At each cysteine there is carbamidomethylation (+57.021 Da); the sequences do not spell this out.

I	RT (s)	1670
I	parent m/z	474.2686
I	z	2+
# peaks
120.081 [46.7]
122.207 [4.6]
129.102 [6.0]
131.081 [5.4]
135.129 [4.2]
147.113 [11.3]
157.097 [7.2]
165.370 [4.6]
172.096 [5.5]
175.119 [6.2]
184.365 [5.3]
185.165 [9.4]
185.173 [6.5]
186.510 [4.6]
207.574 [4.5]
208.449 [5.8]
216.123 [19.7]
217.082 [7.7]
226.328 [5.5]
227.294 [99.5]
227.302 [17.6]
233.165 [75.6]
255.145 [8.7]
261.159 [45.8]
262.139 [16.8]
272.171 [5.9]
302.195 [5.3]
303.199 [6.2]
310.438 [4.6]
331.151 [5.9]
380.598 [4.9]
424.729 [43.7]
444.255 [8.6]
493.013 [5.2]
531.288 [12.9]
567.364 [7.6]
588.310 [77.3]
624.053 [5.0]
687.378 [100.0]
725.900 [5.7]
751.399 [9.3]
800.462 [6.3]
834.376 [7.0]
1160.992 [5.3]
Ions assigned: 120.081 immonium F, 129.102 int. VG-CO, 157.097 int. VG, 175.119 y1, 233.165 a2, 255.145 y2-NH3, 261.159 b2, 272.171 y2, 444.255 y4, 531.288 y5, 588.310 y6, 687.378 y7, 800.462 y8
Best candidate: FLVGSATPR, secure, 99%
Theoretical neutral mass: 946.5236 Da
Error: -1.0 ppm
Protein match: Amine oxidase [copper-containing] 3 (AOC3, Q16853)
Position in protein: 577-585
Specificity: one end was not made by the enzyme
Order not fixed by the main ion series: A6-T7

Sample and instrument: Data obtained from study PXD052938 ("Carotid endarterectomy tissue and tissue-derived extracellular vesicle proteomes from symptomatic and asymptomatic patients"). The sample material stems from Homo sapiens. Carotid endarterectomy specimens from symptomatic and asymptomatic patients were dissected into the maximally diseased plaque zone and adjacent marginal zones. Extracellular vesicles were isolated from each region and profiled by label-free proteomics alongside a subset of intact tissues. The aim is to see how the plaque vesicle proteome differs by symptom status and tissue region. Digestion enzyme: trypsin. Instrument used: Orbitrap Exploris 480. Fragmentation used: HCD.